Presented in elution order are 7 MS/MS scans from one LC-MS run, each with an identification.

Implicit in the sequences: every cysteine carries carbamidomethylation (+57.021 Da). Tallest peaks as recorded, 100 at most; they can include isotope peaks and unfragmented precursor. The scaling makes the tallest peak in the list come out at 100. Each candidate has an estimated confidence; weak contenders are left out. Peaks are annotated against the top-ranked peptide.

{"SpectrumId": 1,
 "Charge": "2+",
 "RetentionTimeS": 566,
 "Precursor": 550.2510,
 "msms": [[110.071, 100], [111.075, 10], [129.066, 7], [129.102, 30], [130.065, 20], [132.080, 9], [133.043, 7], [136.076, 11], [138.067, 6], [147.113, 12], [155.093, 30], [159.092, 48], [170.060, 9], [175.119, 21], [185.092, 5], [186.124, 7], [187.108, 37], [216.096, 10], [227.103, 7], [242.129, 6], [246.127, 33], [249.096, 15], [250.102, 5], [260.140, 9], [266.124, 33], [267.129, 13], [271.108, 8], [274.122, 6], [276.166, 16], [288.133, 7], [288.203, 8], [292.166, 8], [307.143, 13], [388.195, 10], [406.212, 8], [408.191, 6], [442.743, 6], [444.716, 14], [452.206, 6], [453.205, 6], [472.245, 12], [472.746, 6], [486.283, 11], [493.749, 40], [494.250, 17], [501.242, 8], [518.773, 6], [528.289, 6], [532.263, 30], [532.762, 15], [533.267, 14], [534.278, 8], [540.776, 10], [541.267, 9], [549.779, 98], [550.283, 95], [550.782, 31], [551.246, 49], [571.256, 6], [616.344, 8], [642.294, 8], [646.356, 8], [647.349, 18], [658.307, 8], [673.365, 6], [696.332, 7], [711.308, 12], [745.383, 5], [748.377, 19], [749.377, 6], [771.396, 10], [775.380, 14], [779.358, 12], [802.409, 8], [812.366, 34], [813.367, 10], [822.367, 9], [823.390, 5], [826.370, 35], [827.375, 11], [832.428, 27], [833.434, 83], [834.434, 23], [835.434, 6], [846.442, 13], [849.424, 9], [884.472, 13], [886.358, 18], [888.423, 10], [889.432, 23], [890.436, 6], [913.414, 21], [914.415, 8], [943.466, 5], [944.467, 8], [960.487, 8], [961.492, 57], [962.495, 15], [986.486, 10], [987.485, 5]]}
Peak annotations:
129.102  y1-H2O
133.043  C(cam) immonium
147.113  y1
159.092  W immonium
260.140  a2
288.133  b2
307.143  y2
406.212  y3
711.308  y6
812.366  y7
813.367  y7 iso1
913.414  y8
914.415  y8 iso1
Candidates, best first:
1) WTTGTM[Oxidation]VCK | 90%
Order not shown by the fragments: G4-M6

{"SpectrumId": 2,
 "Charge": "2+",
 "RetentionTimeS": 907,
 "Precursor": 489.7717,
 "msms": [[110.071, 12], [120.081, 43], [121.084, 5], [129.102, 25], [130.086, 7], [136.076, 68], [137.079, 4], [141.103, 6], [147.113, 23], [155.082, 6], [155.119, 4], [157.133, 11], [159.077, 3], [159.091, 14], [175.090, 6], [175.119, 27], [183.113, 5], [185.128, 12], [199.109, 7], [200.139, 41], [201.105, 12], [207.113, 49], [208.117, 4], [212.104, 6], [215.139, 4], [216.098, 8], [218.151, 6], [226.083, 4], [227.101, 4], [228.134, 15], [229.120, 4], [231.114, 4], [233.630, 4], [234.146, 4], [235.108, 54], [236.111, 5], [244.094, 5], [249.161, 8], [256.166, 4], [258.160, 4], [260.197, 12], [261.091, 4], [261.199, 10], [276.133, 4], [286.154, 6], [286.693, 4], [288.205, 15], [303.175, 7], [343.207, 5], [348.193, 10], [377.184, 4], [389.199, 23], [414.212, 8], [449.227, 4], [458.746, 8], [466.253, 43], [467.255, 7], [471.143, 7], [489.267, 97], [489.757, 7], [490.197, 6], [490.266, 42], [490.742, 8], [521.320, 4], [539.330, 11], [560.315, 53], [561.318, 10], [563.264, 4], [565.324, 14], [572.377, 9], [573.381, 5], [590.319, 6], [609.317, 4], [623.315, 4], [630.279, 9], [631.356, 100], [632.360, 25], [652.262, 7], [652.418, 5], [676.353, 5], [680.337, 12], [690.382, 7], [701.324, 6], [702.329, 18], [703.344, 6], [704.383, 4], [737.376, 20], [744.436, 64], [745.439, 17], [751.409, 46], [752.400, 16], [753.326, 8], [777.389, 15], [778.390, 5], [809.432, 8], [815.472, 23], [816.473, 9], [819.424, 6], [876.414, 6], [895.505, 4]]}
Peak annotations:
136.076  Y immonium
137.079  Y immonium iso1
175.119  y1
207.113  a2
208.117  a2 iso1
235.108  b2
236.111  b2 iso1
256.166  int(AIA)
286.154  y2-NH3
303.175  y2
348.193  b3
560.315  y5
561.318  y5 iso1
631.356  y6
632.360  y6 iso1
744.436  y7
745.439  y7 iso1
815.472  y8
816.473  y8 iso1
Candidates, best first:
1) YAIAASVQR | 99%
Order not shown by the fragments: A5-V7

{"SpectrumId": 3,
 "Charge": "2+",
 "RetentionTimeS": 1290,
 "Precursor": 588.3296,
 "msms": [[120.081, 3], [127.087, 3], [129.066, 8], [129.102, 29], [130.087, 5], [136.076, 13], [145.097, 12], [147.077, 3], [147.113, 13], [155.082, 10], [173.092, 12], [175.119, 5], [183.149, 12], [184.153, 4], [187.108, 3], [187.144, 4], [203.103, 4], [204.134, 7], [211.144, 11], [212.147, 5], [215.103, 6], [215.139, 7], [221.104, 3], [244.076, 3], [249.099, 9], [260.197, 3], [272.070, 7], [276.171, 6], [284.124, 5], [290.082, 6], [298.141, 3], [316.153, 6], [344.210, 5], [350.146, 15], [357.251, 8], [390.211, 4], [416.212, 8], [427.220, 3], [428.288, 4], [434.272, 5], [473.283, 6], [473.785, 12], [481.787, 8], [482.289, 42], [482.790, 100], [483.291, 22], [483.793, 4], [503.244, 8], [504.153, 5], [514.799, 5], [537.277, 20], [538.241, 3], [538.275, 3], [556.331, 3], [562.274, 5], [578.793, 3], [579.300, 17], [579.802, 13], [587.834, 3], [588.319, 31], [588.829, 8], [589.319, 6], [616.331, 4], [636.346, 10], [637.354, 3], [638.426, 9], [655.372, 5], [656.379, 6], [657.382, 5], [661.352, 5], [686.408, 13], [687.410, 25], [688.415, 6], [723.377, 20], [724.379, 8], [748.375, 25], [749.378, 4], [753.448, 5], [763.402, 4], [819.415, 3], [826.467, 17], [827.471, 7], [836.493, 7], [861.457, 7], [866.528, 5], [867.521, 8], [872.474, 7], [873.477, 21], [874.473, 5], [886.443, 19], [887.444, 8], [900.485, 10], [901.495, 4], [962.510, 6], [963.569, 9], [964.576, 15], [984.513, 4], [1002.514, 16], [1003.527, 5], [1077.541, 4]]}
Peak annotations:
120.081  F immonium
129.102  y1-H2O
130.087  y1-NH3
147.113  y1
260.197  y2
276.171  b2
357.251  y3
428.288  y4
514.799  y9^2
538.241  b4
556.331  precursor-CH4SO^2
638.426  y6
748.375  b6
749.378  b6 iso1
753.448  y7
819.415  b7
836.493  y8-CH4SO
900.485  y8
901.495  y8 iso1
Candidates, best first:
1) FKM[Oxidation]DPIAPLK | 90%
Order not shown by the fragments: P5-I6
Probable second peptide in the scan: ECYSVFTNR, 2+, precursor 588.26. Ions: y1 175.119, b2 290.082, y3 390.211, y4 537.277, y5 636.346, y6 723.377, y7 886.443

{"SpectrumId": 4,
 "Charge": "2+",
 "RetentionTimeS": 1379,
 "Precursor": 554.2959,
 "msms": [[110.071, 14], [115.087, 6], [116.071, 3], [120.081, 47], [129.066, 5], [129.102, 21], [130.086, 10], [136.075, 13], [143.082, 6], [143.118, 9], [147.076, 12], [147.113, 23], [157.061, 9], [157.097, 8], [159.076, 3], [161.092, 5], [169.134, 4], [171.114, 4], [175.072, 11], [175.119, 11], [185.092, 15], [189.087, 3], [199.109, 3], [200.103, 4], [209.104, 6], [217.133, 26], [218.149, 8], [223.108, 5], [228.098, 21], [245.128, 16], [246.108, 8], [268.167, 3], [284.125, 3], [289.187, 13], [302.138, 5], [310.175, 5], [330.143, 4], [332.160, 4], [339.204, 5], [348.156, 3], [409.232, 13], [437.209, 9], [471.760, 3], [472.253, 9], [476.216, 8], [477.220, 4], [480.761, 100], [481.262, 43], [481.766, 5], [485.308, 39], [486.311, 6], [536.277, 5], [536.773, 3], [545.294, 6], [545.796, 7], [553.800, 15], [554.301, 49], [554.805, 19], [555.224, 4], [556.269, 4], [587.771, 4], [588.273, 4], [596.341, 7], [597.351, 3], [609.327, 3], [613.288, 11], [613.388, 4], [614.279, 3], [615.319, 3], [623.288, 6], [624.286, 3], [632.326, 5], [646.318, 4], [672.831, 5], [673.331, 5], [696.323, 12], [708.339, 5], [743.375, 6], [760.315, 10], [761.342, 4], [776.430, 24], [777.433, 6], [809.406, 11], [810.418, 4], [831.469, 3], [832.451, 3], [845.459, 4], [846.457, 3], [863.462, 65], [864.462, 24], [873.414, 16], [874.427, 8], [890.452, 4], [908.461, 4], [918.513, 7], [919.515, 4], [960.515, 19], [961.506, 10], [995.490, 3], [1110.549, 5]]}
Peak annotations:
115.087  int(AA-CO)
120.081  F immonium
129.102  y1-H2O
130.086  y1-NH3
136.075  Y immonium
143.082  int(AA)
143.118  int(VA-CO)
147.113  y1
157.097  int(PS-CO)
171.114  int(VA)
185.092  int(PS)
217.133  a2
218.149  y2
245.128  b2
268.167  int(PVA)
289.187  y3
330.143  int(PSY-H2O)
332.160  b3
339.204  int(PVAA)
348.156  int(PSY)
471.760  y9-H2O^2
476.216  int(PSYQ)
477.220  int(PSYQ) iso1
480.761  y9^2
481.262  y9^2 iso1
481.766  y9^2 iso2
485.308  y5
486.311  y5 iso1
545.294  precursor-H2O^2
545.796  precursor-H2O^2 iso1
596.341  y6-NH3
623.288  b5
624.286  b5 iso1
776.430  y7
777.433  y7 iso1
845.459  y8-H2O
846.457  y8-H2O iso1
863.462  y8
864.462  y8 iso1
873.414  b8-NH3
960.515  y9
Candidates, best first:
1) FPSYQPVAAK | 99%
Order not shown by the fragments: Y4-Q5, P6-V7
Probable second peptide in the scan: SSAAGIDSVIM[Oxidation]GM[Oxidation]PHR, 3+, precursor 554.26. Ions: b2 175.072, y1 175.119, b3 246.108, y3 409.232, y4 556.269, y5 613.288

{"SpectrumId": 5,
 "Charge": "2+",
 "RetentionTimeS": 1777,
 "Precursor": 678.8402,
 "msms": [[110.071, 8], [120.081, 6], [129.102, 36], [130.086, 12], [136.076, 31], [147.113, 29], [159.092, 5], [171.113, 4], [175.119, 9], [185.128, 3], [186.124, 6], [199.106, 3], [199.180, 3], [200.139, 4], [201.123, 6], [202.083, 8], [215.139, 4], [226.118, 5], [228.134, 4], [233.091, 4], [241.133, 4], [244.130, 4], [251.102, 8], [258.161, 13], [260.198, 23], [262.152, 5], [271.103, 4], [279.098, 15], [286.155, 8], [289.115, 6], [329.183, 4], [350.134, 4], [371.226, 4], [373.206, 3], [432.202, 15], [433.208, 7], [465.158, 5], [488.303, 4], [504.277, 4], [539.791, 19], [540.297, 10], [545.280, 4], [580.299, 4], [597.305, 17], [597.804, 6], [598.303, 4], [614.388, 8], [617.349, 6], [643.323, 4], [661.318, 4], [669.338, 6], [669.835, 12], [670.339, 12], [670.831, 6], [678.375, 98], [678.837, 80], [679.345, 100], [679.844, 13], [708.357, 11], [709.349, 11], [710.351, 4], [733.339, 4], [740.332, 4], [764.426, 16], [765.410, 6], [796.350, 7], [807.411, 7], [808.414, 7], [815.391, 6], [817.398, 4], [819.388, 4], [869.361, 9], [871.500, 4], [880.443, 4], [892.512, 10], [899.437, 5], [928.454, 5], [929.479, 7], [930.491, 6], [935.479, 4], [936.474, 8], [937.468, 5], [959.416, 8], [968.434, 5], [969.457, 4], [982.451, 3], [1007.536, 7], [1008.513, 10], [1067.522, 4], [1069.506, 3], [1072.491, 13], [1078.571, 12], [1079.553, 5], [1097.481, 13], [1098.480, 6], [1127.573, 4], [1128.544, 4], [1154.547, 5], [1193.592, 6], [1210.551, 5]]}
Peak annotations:
120.081  F immonium
129.102  y1-H2O
130.086  y1-NH3
136.076  Y immonium
147.113  y1
244.130  int(DK)
251.102  a2
260.198  y2
279.098  b2
350.134  b3
371.226  y3-H2O
465.158  b4
488.303  y4
504.277  y8^2
539.791  y9^2
540.297  y9^2 iso1
597.305  y10^2
597.804  y10^2 iso1
598.303  y10^2 iso2
617.349  y5
669.835  precursor-H2O^2
670.339  precursor-H2O^2 iso1
678.837  precursor^2
740.332  b6
764.426  y6
869.361  b7
892.512  y7
968.434  b8
1007.536  y8
1078.571  y9
1097.481  b9
1098.480  b9 iso1
1193.592  y10
1210.551  b10
Candidates, best first:
1) YDADKFEVELK | 99%
Order not shown by the fragments: none

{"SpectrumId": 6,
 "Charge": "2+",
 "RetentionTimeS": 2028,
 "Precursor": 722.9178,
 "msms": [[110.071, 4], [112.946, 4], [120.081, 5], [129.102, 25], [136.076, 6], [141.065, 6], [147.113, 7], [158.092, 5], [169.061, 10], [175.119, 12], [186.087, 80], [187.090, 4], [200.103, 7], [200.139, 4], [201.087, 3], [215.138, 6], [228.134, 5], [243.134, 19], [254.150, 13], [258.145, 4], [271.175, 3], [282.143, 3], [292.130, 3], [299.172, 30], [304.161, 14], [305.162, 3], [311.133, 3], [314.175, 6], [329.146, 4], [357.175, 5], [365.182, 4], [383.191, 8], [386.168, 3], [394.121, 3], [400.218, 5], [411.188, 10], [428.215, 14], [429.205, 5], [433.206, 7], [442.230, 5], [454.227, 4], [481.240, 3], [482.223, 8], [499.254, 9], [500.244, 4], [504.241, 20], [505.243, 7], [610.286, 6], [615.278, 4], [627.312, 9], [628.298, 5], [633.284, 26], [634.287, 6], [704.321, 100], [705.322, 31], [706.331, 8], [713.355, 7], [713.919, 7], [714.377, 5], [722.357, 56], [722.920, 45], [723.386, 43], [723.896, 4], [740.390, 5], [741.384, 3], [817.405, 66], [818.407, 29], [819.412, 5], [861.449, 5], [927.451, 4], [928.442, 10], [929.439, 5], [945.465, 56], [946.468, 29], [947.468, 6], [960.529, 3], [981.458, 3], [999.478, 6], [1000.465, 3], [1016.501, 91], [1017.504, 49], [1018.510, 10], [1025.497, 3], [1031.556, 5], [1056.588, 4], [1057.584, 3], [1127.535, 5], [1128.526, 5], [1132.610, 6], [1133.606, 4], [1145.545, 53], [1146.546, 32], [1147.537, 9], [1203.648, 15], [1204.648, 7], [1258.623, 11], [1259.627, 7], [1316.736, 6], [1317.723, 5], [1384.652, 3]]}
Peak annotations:
129.102  y1-H2O
147.113  y1
258.145  y2-H2O
713.919  precursor-H2O^2
722.920  precursor^2
861.449  y7
960.529  y8
1031.556  y9
1056.588  b10
1057.584  b10 iso1
1132.610  y10
1133.606  y10 iso1
1203.648  y11
1204.648  y11 iso1
1316.736  y12
Candidates, best first:
1) KLATAVTEELLEK | 90%
Order not shown by the fragments: T7-L10, L11-E12
Probable second peptide in the scan: ANLEAQIAEAEER, 2+, precursor 722.35. Ions: y1 175.119, b2 186.087, b3 299.172, y2 304.161, b4 428.215, y3 433.206, b5 499.254, y4 504.241, b6 627.312, y5 633.284, y6 704.321, b7 740.390, y7 817.405, y8 945.465, y9 1016.501, y10 1145.545, y11 1258.623

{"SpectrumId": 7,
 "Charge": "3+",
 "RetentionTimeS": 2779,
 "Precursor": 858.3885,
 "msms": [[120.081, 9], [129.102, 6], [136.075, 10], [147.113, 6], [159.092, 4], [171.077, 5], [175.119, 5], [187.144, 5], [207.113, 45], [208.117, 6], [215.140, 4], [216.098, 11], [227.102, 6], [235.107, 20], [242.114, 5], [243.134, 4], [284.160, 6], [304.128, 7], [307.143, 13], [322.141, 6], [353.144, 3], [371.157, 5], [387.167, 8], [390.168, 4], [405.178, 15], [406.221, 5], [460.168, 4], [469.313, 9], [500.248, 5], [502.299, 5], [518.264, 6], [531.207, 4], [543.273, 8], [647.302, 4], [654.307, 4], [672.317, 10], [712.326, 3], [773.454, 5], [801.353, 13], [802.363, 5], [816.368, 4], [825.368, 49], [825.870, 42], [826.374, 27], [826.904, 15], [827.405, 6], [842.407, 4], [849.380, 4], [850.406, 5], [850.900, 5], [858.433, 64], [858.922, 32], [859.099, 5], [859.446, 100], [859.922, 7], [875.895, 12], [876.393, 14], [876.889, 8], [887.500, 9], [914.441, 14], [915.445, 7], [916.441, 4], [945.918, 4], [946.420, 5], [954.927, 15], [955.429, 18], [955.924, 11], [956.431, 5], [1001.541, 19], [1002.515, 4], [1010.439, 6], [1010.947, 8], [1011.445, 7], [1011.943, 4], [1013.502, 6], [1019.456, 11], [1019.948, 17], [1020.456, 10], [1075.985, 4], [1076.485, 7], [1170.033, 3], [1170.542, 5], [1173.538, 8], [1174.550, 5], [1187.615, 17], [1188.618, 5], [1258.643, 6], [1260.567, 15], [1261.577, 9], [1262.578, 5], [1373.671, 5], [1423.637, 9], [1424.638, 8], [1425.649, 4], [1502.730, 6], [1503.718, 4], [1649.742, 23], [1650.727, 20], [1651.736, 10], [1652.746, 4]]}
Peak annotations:
120.081  F immonium
129.102  y1-H2O
136.075  Y immonium
147.113  y1
187.144  int(TL-CO)
207.113  a2
208.117  a2 iso1
215.140  int(TL)
227.102  int(PE)
235.107  b2
243.134  int(LE)
304.128  b3-H2O
307.143  y2
322.141  b3
390.168  int(PEY)
405.178  b4-H2O
518.264  b5-H2O
543.273  y4
647.302  b6-H2O
654.307  y5-H2O
672.317  y5
712.326  y11^2
801.353  y6
802.363  y6 iso1
816.368  y13-H2O^2
825.368  y13^2
825.870  y13^2 iso1
826.374  y13^2 iso2
875.895  y14^2
876.393  y14^2 iso1
876.889  y14^2 iso2
914.441  y7
915.445  y7 iso1
916.441  y7 iso2
945.918  y16-H2O^2
946.420  y16-H2O^2 iso1
954.927  y16^2
955.429  y16^2 iso1
955.924  y16^2 iso2
956.431  y16^2 iso3
1010.439  y17-H2O^2
1010.947  y17-H2O^2 iso1
1011.445  y17-H2O^2 iso2
1011.943  y17-H2O^2 iso3
1013.502  y8
1019.456  y17^2
1075.985  y18^2
1076.485  y18^2 iso1
1170.033  y20^2
1170.542  y20^2 iso1
1173.538  y9
1174.550  y9 iso1
1260.567  y10
1261.577  y10 iso1
1262.578  y10 iso2
1423.637  y11
1424.638  y11 iso1
1425.649  y11 iso2
1649.742  y13
Candidates, best first:
1) SFSTLEGTTPEYSCVLEEHVCK | 99%
Order not shown by the fragments: S1-F2, G7-T8, P10-E11, H19-V20

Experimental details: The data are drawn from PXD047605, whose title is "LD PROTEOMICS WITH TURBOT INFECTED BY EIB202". Sampled organism(s): Scophthalmus maximus. Liver homogenised in sucrose buffer, lipid droplets purified by ultracentrifugation and washing, proteins extracted; 4D label-free LC-MS/MS on Q Exactive HF. The sample: material: liver lipid droplets; time: 48 hours post-injection; treatment: PBS injection (control). Protein cleavage by trypsin. Fragmentation was carried out by HCD, with Q Exactive HF as the instrument.